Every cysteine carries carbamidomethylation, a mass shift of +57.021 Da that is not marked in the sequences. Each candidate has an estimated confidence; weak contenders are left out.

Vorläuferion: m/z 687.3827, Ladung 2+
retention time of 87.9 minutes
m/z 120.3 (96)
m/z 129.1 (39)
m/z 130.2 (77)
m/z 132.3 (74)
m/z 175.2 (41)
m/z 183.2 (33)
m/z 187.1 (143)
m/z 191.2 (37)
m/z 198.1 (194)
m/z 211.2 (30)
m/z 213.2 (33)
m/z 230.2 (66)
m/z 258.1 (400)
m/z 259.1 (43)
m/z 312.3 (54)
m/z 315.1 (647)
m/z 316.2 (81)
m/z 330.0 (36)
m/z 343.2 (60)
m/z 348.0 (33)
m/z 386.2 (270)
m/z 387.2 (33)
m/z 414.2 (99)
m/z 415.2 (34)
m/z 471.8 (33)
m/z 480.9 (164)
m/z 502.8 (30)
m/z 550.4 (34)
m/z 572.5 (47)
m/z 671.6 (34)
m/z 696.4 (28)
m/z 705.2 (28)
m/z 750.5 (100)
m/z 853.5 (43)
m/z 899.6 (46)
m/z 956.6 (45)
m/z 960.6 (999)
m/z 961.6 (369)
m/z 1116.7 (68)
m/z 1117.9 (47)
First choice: AWGVPITVFVER
Estimated probability: 99%
Monoisotopic mass: 1372.7503 Da
Mass error: +0.4 ppm
Interpreted peaks: y1 +R (175.2), y4 +FVE (550.4), y6 +TV (750.5), y8 +PI (960.6), y8^2+ (480.9), y10 +GV (1116.7), b2 +AW (258.1), b3 +G (315.1), b4 +V (414.2), y8-H2O^2+ (471.8), a2 (230.2), a4 or y3-NH3 (386.2), imm. F (120.3), b4 isotope (415.2), y8 isotope (961.6), y10 isotope (1117.9)

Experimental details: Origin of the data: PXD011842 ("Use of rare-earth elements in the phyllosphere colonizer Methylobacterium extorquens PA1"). Species: Methylorubrum extorquens PA1. Sample conditions: strain: PA1; material: bacterial cells. Enzyme used for proteolysis: trypsin. Mass spectrometer Orbitrap Fusion, fragmentation HCD. Fragment tolerance: 0.5 m/z.